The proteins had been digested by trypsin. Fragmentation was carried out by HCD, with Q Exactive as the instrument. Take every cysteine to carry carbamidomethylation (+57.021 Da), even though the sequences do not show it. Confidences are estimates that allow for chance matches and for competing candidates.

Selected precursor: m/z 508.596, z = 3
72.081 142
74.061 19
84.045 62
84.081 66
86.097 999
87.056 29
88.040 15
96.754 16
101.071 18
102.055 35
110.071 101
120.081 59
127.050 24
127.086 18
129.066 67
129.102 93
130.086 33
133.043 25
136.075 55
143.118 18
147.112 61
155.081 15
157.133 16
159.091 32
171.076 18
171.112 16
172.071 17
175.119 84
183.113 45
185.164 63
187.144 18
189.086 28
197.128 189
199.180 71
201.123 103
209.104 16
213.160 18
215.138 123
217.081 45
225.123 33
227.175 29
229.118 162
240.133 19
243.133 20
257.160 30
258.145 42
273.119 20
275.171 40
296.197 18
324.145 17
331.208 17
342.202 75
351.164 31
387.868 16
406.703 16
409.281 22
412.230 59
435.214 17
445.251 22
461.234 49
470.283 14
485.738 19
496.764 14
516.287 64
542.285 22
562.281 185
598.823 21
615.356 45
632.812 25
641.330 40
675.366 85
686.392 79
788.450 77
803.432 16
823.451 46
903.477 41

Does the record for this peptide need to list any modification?
Nope.

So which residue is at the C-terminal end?
Arginine (R).

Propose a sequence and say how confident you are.
* EIGNTWHAVANGVR (prob. 99%)

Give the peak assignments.
72.08 [imm. V]; 74.06 [imm. T]; 84.05 [imm. E-H2O]; 86.10 [imm. L/I]; 87.06 [imm. N]; 102.06 [a1+]; 110.07 [imm. H]; 143.12 [internal-IG-CO]; 159.09 [imm. W]; 171.11 [internal-IG]; 172.07 [internal-GN]; 175.12 [y1+]; 209.10 [internal-HA]; 215.14 [a2+]; 225.12 [b2-H2O+]; 243.13 [b2+]; 257.16 [y2-NH3+]; 273.12 [internal-GNT]; 324.15 [internal-WH]; 331.21 [y3+]; 412.23 [y8++]; 445.25 [y4+]; 516.29 [y5+]; 615.36 [y6+]; 632.81 [y12-NH3++]; 641.33 [y12++]; 686.39 [y7+]; 823.45 [y8+]
Probable second peptide in the scan: IDLITGEQK, 2+, precursor 508.78. Ions: 147.11 [y1+]; 229.12 [b2+]; 275.17 [y2+]; 342.20 [b3+]; 461.23 [y4+]; 562.28 [y5+]; 675.37 [y6+]; 788.45 [y7+]; 903.48 [y8+]